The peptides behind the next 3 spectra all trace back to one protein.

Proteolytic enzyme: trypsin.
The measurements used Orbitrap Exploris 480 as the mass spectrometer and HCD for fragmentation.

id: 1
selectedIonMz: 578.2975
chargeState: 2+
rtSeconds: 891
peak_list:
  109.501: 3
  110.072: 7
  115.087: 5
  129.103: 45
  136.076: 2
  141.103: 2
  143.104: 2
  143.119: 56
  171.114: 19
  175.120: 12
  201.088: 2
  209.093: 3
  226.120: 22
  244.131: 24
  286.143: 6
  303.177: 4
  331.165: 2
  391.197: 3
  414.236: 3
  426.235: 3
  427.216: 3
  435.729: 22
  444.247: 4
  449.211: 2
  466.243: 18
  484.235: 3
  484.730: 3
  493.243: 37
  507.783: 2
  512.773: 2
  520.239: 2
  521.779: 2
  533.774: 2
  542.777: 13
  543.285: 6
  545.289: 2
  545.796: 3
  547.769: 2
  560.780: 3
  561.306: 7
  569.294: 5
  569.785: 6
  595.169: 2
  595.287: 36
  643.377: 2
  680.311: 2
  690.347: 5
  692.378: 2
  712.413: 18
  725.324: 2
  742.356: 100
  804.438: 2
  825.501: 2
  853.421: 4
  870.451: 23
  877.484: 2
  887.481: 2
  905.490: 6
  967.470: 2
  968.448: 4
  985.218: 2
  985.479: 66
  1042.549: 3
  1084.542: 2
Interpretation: AVDKFEYQR (99%)
Assignments:
  742.36 y5
  985.48 y7
  143.12 a2
  493.24 y7++
  595.29 y4
  244.13 internal-DK
  870.45 y6
  435.73 y6++
  171.11 b2
  466.24 y3
  542.78 y8++
  175.12 y1
  561.31 b5
  569.79 precursor-NH3++
  286.14 b3
  569.29 precursor-H2O++
  690.35 b6
  968.45 y7-NH3
  303.18 y2
  853.42 b7
  484.24 y7-H2O++
  414.24 b4
  484.73 y7-NH3++
  391.20 internal-DKF
  725.32 y5-NH3
  520.24 internal-DKFE
  136.08 Imm-Y
  967.47 y7-H2O
  533.77 y8-H2O++
  1084.54 y8

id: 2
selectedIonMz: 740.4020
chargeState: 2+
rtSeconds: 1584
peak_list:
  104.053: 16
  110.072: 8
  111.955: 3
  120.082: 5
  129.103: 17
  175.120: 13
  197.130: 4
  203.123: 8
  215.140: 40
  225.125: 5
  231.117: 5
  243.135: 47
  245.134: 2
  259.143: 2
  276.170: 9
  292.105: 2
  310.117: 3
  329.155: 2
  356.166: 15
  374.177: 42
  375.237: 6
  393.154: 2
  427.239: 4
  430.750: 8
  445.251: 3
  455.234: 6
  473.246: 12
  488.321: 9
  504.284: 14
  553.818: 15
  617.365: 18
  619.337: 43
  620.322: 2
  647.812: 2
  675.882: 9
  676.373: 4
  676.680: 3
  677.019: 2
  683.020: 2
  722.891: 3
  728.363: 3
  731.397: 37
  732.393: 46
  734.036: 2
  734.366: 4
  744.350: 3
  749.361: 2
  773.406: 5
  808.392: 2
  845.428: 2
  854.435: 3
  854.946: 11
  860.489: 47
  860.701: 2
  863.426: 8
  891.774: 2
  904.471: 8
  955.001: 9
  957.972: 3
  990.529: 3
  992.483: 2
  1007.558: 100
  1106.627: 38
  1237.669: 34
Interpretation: EIMVFKDEIVTR (99%)
Assignments:
  1007.56 y8
  243.14 b2
  860.49 y7
  732.39 y6
  619.34 y10++
  374.18 b3
  215.14 a2
  1106.63 y9
  731.40 precursor-H2O++
  1237.67 y10
  617.37 y5
  104.05 Imm-M
  553.82 y9++
  356.17 b3-H2O
  504.28 y8++
  175.12 y1
  473.25 b4
  276.17 y2
  675.88 y11++
  488.32 y4
  430.75 y7++
  203.12 internal-MV-CO
  455.23 b4-H2O
  375.24 y3
  231.12 internal-MV
  120.08 Imm-F
  225.13 b2-H2O
  990.53 y8-NH3
  445.25 a4
  992.48 b8
  259.14 y2-NH3
  245.13 internal-IM
  845.43 b7-H2O

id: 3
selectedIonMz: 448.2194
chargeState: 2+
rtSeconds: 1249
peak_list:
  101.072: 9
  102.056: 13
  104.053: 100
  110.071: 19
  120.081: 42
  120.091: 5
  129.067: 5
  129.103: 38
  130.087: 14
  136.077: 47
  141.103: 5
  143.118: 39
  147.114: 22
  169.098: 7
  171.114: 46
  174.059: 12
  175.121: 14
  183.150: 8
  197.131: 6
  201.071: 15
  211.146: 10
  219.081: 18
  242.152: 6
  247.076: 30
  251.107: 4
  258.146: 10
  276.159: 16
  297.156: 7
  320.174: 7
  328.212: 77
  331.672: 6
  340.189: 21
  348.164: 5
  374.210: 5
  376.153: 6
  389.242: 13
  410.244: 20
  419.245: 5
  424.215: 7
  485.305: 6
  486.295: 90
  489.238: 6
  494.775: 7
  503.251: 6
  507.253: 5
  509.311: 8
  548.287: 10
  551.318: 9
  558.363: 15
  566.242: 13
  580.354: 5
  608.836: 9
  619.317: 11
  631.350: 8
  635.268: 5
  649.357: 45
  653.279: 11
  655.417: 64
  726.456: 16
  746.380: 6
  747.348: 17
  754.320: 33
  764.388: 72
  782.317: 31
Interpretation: MDYPLEK (99%)
Assignments:
  104.05 Imm-M
  486.30 y4
  764.39 y6
  136.08 Imm-Y
  649.36 y5
  129.10 y1-H2O
  247.08 b2
  147.11 y1
  340.19 internal-PLE
  219.08 a2
  276.16 y2
  130.09 y1-NH3
  389.24 y3
  102.06 Imm-E
  258.15 y2-H2O
  211.15 internal-PL
  183.15 internal-PL-CO
  631.35 y5-H2O
  376.15 internal-DYP
  489.24 internal-DYPL
  746.38 y6-H2O
  503.25 internal-YPLE
  374.21 internal-YPL
Probably mixed in: GLAPAGALVK (2+), giving b2 171.11, b3 242.15, b5 410.24, y6 558.36, y7 655.42, y8 726.46

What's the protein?
RNA polymerase sigma factor SigA (sigA, A0A4P6I173, Solidesulfovibrio carbinolicus).

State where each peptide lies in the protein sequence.
EIMVFKDEIVTR (220-231), AVDKFEYQR (390-398), MDYPLEK (462-468).

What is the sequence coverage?
28 of the 588 residues, or 5%.